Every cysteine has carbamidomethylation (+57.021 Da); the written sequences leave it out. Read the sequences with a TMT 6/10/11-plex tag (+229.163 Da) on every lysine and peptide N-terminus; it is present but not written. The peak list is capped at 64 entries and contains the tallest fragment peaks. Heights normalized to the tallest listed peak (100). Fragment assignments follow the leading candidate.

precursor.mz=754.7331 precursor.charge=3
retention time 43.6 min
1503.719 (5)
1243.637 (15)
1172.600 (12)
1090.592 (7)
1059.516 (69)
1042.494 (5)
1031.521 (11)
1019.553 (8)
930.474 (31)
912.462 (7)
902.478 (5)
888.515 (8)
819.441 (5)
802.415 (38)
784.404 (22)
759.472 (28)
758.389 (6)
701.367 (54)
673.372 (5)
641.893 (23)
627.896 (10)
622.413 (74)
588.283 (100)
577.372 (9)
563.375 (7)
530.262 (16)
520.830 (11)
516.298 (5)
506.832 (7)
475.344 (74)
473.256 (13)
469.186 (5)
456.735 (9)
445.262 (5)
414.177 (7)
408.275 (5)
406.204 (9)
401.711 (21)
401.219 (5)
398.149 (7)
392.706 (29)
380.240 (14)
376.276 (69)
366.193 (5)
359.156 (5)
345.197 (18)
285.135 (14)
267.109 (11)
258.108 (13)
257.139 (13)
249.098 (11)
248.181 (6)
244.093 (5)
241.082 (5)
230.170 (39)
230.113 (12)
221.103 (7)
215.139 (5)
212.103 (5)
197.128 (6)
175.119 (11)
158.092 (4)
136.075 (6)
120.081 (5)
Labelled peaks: y(1) 376.276 | y(2) 475.344 | y(3) 622.413 | y(4) 759.472 | y(4) 2+ 380.240 | y(5) 888.515 | y(6) 1019.553 | y(7) 1090.592 | b(1) 345.197 | b(2) 473.256 | b(3) 588.283 | b(4) 701.367 | b(5) 802.415 | b(6) 930.474 | b(7) 1059.516 | b(8) 1172.600 | b(9) 1243.637 | b(11) 1503.719 | b(5)-H2O 784.404 | b(6)-H2O 912.462 | b(7)-NH3 1042.494 | a(2) 445.262 | a(4) 673.372 | a(6) 902.478 | a(7) 1031.521 | internal LT-H2O 197.128 | internal TQ-H2O 212.103 | internal LT 215.139 | internal TQ 230.113 | internal QD 244.093 | internal EH-H2O 249.098 | internal HF-CO 257.139 | internal QE 258.108 | internal EH 267.109 | internal HF 285.135 | internal TQE 359.156 | internal MEH 398.149 | internal EHF 414.177 | internal AMEH 469.186 | F immonium 120.081 | whole tag 230.170
Best hit: DQDLTQEIAMEHFVK
Est. probability: 0.99
Could also be: nothing close
Modifications: only the fixed ones
Monoisotopic mass: 2261.1768 Da
Precursor mass error: +0.3 ppm
Explained intensity: 79%
Cleavages seen: 14 of 14
Protein: A kinase (PRKA) anchor protein 8-like (Akap8l, A0A9K3Y6N0)
Residues: 464-478
Protein's organism: Rattus norvegicus

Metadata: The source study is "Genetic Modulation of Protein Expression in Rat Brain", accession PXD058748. Organism(s): Rattus norvegicus. Recorded for this sample: material: whole brain. Proteolysis was carried out with trypsin. Run on Orbitrap Fusion, fragmented with HCD.